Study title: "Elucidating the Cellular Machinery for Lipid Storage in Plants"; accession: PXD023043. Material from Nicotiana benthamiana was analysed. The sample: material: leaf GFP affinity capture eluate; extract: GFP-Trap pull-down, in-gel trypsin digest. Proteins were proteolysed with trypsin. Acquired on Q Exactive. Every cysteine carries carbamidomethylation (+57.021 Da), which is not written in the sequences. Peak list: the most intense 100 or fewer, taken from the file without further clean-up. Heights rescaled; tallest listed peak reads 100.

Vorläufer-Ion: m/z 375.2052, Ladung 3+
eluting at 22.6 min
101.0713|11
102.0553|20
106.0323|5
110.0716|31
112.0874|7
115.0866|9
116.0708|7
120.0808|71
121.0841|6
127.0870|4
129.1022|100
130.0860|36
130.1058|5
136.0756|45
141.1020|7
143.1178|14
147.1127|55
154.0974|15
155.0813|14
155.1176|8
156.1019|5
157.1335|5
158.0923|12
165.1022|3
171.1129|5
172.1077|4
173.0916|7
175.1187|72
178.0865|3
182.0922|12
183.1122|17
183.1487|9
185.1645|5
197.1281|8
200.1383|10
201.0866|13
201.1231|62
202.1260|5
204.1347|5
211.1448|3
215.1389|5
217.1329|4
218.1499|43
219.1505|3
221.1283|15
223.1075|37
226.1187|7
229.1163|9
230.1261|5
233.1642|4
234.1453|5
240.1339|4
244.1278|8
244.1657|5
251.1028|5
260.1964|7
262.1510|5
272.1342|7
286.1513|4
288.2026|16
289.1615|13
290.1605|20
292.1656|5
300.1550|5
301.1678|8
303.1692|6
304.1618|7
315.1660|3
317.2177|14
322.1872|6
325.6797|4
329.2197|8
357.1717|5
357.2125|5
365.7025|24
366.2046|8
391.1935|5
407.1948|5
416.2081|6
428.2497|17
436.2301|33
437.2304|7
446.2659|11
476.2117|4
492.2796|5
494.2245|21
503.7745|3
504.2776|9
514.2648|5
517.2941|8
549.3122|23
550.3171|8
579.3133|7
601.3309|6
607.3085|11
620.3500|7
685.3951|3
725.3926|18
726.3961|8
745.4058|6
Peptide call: SYKDIAEVAK
Match confidence: 99%
Next best: n/a
PTMs: none
Chemical formula: C50H82N12O17
Error: +1.5 ppm
Cleavages seen: 8 of 9
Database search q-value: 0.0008
Order taken from the database: S1-Y2
Annotation:
102.0553,immonium E
129.1022,y1-H2O+
130.0860,y1-NH3+
130.1058,y1-H2O+ isotope
136.0756,immonium Y
147.1127,y1+
200.1383,y2-H2O+
201.1231,y2-NH3+
202.1260,y2-NH3+ isotope
218.1499,y2+
219.1505,y2+ isotope
223.1075,a2+
251.1028,b2+
300.1550,int(DIA)
304.1618,b5++
317.2177,y3+
357.2125,int(KDI)
407.1948,int(YKD)
428.2497,y4-H2O+
446.2659,y4+
476.2117,b4-H2O+
494.2245,b4+
517.2941,y5+
579.3133,a5+
607.3085,b5+
745.4058,y7+